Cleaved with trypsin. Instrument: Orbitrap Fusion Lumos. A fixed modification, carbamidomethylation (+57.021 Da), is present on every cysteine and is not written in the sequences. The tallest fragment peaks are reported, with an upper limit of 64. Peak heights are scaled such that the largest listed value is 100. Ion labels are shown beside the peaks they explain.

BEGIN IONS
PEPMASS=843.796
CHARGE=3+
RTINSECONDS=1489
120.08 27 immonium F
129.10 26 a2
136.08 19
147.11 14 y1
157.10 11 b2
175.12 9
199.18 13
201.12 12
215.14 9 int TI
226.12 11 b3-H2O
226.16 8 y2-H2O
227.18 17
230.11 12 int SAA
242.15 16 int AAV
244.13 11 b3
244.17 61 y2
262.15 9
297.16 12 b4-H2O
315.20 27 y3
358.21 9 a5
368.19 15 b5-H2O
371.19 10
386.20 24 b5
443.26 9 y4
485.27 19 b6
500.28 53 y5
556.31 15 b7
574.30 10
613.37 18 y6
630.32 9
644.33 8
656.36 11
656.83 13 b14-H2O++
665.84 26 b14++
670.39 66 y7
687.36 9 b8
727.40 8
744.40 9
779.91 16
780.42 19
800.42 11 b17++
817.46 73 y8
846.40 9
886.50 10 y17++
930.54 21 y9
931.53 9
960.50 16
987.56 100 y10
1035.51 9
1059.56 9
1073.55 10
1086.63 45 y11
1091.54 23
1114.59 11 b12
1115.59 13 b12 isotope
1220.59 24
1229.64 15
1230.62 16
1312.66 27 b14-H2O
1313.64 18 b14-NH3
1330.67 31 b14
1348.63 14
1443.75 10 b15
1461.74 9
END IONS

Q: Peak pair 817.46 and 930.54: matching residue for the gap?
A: The match is leucine or isoleucine (L/I): gap 113.08, residue mass 113.08.

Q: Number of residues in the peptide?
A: 26 amino acid residues.

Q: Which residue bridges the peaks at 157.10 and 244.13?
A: The spacing comes out at 87.03. That corresponds to serine (S), residue mass 87.03.

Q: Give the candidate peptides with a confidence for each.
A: GVSAAVAMADKLDTIVGIFGIGQAPK, 99%

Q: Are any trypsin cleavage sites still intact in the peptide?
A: Missed sites: 1, after K11.

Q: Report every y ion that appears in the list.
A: y1, y2, y3, y4, y5, y6, y7, y8, y9, y10, y11 and y17.

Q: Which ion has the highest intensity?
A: Assignment for m/z 987.56: y10, i.e. the last 10 residues (GIFGIGQAPK), charge 1+.

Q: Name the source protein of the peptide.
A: Glycine--tRNA ligase beta subunit (glyS, Q9KVW8), residues 446 to 471.